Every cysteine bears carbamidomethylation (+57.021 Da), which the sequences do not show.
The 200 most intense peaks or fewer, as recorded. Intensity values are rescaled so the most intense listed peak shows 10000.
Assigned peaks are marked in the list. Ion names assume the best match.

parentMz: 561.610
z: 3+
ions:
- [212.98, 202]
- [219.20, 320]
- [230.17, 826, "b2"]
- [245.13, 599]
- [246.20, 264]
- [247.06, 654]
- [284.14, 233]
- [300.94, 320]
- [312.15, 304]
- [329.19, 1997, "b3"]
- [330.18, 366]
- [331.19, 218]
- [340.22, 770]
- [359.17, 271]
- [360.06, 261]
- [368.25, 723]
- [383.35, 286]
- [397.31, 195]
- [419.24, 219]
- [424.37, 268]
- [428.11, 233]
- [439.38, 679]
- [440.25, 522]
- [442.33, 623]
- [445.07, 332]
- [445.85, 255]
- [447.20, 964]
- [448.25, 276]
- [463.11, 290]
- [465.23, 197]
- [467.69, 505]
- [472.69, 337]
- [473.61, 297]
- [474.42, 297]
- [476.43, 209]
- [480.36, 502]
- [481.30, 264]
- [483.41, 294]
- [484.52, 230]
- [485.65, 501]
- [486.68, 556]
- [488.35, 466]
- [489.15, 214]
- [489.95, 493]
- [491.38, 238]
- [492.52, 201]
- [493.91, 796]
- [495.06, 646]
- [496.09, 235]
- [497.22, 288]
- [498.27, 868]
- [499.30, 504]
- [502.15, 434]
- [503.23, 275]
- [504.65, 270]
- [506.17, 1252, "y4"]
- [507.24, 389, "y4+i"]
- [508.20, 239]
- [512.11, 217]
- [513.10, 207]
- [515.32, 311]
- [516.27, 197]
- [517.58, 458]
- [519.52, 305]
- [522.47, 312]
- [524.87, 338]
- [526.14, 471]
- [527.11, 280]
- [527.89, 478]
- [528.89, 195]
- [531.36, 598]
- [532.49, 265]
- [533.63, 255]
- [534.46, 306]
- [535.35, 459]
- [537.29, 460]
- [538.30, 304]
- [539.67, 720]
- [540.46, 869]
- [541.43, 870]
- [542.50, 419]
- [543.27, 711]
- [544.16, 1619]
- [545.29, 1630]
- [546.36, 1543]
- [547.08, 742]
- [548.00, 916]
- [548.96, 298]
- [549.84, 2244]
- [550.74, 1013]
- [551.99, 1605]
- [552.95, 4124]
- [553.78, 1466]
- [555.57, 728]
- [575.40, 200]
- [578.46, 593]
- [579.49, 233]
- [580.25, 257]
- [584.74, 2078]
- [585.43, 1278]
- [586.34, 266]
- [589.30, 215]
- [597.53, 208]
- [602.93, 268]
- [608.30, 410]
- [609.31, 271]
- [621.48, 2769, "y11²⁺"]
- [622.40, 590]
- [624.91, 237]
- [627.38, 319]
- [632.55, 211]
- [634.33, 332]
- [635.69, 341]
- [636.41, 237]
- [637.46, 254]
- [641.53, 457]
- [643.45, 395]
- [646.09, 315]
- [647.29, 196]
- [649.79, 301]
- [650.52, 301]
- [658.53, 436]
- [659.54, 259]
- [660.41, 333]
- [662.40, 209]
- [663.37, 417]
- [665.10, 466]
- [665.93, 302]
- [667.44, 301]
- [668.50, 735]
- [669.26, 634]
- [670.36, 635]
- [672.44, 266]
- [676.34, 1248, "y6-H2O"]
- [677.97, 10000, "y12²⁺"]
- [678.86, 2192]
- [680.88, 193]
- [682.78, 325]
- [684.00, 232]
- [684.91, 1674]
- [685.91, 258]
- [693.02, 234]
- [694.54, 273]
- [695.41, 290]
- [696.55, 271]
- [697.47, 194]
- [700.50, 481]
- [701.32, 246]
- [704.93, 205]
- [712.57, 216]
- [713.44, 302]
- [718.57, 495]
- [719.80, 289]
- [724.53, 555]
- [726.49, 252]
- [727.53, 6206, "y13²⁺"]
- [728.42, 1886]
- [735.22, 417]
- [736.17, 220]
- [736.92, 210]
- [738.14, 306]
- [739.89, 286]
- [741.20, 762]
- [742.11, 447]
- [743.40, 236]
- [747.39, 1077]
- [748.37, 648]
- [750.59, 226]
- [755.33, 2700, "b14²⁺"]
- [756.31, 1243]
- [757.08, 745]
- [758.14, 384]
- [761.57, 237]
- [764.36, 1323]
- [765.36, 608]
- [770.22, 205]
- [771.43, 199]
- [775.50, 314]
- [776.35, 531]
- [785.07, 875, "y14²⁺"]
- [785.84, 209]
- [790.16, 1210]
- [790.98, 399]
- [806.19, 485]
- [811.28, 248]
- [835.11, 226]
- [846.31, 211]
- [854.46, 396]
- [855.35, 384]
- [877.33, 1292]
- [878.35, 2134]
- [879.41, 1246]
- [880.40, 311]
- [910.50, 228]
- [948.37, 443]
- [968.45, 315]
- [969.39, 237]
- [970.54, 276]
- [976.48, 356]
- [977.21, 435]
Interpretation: NDVLDGVFESTPPHR
P(correct): 95%
Also possible: none
Modified residues: none | Elemental formula: C73H111N21O25 | Matched intensity: 22% | Neutral mass: 1681.808 Da

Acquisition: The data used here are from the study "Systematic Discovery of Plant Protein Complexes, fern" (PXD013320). The biological material was derived from Ceratopteris richardii. Experimental condition: run type: fraction series; material: frond extract; extract: native extract, size exclusion chromatography. Digestion of the proteins employed trypsin. Note that the instrument was Orbitrap Fusion. Fragment tolerance: 0.5 m/z.